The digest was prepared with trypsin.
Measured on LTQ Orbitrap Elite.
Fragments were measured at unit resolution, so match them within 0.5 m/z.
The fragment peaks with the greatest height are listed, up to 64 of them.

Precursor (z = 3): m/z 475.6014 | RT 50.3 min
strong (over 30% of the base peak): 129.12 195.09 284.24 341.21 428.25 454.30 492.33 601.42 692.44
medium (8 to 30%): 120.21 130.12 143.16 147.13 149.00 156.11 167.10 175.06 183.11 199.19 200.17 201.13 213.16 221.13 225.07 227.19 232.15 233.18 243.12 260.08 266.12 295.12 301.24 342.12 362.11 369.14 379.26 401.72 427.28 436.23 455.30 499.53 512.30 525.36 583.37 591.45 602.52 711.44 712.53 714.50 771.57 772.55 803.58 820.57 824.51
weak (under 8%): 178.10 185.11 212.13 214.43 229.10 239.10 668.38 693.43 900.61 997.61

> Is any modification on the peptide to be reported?
Negative.

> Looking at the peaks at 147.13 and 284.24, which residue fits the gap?
A residue mass of 137.06, that of histidine (H), matches the observed gap of 137.11.

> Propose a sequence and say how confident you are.
AKIDPEGLFIGHK (almost certain, 99%)

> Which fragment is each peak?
[(129.12, "y(1)-H2O"), (341.21, "y(3)"), (601.42, "y(5)"), (284.24, "y(2)"), (454.30, "y(4)"), (428.25, "b(4)"), (771.57, "y(7)"), (711.44, "b(7)"), (120.21, "immonium F"), (200.17, "b(2)"), (499.53, "y(9)++"), (301.24, "y(5)++ or y(8)+++"), (602.52, "y(5) isotope"), (772.55, "y(7) isotope"), (427.28, "b(12)+++"), (824.51, "b(8)"), (147.13, "y(1)"), (712.53, "b(7) isotope"), (525.36, "b(5)"), (714.50, "y(6)"), (583.37, "y(5)-H2O"), (997.61, "y(9)"), (239.10, "y(6)+++"), (668.38, "y(12)-H2O++"), (900.61, "y(8)")]

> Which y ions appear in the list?
y1, y2, y3, y4, y5, y6, y7, y8 and y9.

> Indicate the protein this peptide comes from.
FAD-binding PCMH-type domain-containing protein (FOXG_03535, A0A0J9ULH8), residues 481 to 493.

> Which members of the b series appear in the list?
b2, b4, b5, b7, b8 and b12.

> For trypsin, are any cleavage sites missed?
The count is 1, after K2.